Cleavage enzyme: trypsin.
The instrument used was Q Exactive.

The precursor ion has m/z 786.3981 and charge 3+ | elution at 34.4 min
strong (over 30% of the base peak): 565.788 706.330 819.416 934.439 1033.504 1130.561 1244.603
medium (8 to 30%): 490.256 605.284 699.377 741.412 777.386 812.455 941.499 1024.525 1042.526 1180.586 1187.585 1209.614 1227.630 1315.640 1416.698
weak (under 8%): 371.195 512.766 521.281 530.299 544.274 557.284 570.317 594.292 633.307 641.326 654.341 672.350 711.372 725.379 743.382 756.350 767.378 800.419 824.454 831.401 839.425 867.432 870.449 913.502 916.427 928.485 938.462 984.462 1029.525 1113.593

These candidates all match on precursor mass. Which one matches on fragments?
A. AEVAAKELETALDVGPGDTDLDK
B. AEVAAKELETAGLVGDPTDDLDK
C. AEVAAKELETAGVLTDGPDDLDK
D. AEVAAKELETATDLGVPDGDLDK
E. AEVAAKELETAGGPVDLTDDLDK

E, i.e. AEVAAKELETAGGPVDLTDDLDK.

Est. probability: 99%
Ion assignments:
371.195 → b4
490.256 → y4
512.766 → b10-H2O²⁺
557.284 → b11²⁺
565.788 → y10²⁺
570.317 → b6
594.292 → y11²⁺
605.284 → y5
654.341 → b14-NH3²⁺
699.377 → b7
706.330 → y6
812.455 → b8
819.416 → y7
913.502 → a9
916.427 → y8-H2O
934.439 → y8
941.499 → b9
1024.525 → b10-H2O
1029.525 → y20²⁺
1033.504 → y9
1042.526 → b10
1113.593 → b11
1130.561 → y10
1187.585 → y11
1209.614 → b13-H2O
1227.630 → b13
1244.603 → y12
1315.640 → y13
1416.698 → y14